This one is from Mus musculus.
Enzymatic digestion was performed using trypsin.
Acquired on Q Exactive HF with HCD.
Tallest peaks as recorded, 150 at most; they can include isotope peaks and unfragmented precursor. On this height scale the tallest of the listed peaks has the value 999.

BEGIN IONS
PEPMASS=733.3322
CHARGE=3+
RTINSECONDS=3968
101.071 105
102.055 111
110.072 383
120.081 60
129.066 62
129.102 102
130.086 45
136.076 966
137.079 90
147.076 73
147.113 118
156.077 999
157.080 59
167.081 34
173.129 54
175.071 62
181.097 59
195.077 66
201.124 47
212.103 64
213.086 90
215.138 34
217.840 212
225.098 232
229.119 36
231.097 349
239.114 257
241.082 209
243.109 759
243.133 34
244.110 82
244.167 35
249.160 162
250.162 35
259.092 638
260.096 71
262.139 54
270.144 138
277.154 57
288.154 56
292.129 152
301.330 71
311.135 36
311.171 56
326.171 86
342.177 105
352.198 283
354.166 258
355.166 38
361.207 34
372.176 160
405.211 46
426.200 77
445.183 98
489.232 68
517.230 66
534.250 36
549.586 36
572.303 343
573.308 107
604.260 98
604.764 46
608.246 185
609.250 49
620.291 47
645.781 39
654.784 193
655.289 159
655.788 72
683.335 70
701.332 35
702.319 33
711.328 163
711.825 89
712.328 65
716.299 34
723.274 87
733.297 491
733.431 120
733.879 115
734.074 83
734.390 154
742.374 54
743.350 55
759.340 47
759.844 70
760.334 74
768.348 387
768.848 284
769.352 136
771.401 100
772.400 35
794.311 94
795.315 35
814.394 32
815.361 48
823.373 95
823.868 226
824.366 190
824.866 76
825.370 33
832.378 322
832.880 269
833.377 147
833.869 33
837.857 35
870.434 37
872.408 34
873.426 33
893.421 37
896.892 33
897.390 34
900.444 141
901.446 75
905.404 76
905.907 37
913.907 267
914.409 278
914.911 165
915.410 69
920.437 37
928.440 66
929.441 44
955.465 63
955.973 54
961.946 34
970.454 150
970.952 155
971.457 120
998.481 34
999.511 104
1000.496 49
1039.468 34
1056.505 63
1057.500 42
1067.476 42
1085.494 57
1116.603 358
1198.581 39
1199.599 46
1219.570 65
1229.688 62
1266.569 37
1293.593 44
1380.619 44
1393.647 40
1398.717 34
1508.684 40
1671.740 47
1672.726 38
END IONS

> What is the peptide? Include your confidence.
EELYQNLTREQADYCVSH
Est. probability: 99%

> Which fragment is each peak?
156.077  y1
243.109  y2
342.177  y3
445.183  y4
608.246  y5
723.274  y6
794.311  y7
604.260  y10^2+
654.784  y11^2+
711.328  y12^2+
768.348  y13^2+
832.378  y14^2+
913.907  y15^2+
970.454  y16^2+
259.092  b2
372.176  b3
225.098  y2-H2O
645.781  y11-H2O^2+
702.319  y12-H2O^2+
759.844  y13-NH3^2+
823.373  y14-H2O^2+
823.868  y14-NH3^2+
905.404  y15-NH3^2+
961.946  y16-NH3^2+
241.082  b2-H2O
354.166  b3-H2O
517.230  b4-H2O
872.408  b7-H2O
102.055  a1
231.097  a2
215.138  internal LT
243.133  internal EL
249.160  internal LY-CO
277.154  internal LY
292.129  internal YQ
405.211  internal LYQ
101.071  imm(Q)
110.072  imm(H)
136.076  imm(Y)
137.079  imm(Y) isotope
157.080  y1 isotope
244.110  y2 isotope
250.162  internal LY-CO isotope
260.096  b2 isotope
355.166  b3-H2O isotope
604.764  y10^2+ isotope
609.250  y5 isotope
655.289  y11^2+ isotope
655.788  y11^2+ 2nd isotope
711.825  y12^2+ isotope
712.328  y12^2+ 2nd isotope
768.848  y13^2+ isotope
769.352  y13^2+ 2nd isotope
795.315  y7 isotope
824.366  y14-NH3^2+ isotope
824.866  y14-NH3^2+ 2nd isotope
825.370  y14-NH3^2+ 3rd isotope
832.880  y14^2+ isotope
833.377  y14^2+ 2nd isotope
905.907  y15-NH3^2+ isotope
914.409  y15^2+ isotope
914.911  y15^2+ 2nd isotope
915.410  y15^2+ 3rd isotope
970.952  y16^2+ isotope
971.457  y16^2+ 2nd isotope

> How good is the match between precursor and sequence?
theoretical_mz=733.3321; error=+0.1 ppm.